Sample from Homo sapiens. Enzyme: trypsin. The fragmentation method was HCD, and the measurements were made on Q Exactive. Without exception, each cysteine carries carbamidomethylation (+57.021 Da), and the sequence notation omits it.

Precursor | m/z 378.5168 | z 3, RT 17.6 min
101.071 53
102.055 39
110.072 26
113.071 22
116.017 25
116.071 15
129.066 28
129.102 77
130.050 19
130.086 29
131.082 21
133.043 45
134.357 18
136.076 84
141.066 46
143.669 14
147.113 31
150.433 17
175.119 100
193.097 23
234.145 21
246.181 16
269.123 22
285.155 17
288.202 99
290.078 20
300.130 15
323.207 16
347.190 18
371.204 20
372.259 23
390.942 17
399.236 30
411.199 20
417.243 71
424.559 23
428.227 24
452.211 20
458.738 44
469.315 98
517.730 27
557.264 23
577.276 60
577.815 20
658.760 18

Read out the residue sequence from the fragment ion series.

At charge 3+, a precursor m/z of 378.5168 gives a neutral mass of 1132.529 Da.

y-ion series, C-terminus onward, starting at 19.018 (water plus a proton):
y1 175.119: +156.101 = R
y2 288.202: +113.083 = L/I
y3 417.243: +129.041 = E
y4 577.276: +160.033 = C(+57.02)
Gap between the last y ion and the whole peptide (MH+): 556.26 = an open gap

b ladder (N-terminus first), start = proton (1.007):
b ion 371.204: +370.197 = an open gap
b ion 428.227: +57.023 = G
b ion 557.264: +129.037 = E

Reading, N- to C-terminus: {370.197}GECELR (unresolved stretches are given as masses). Read L as L or I.

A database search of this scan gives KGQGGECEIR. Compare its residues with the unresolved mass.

370.197: KGQG, 370.196 by calculation
Calculated mass 1132.530 Da; observed 1132.529 Da.

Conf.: confident
Matched peaks: 175.119 y1 | 288.202 y2 | 417.243 y3 | 577.276 y4 | 371.204 b4 | 428.227 b5 | 557.264 b6 | 399.236 y3-H2O | 411.199 b5-NH3 | 300.130 int. GQGG | 101.071 imm(Q) | 102.055 imm(E) | 133.043 imm(C(cam))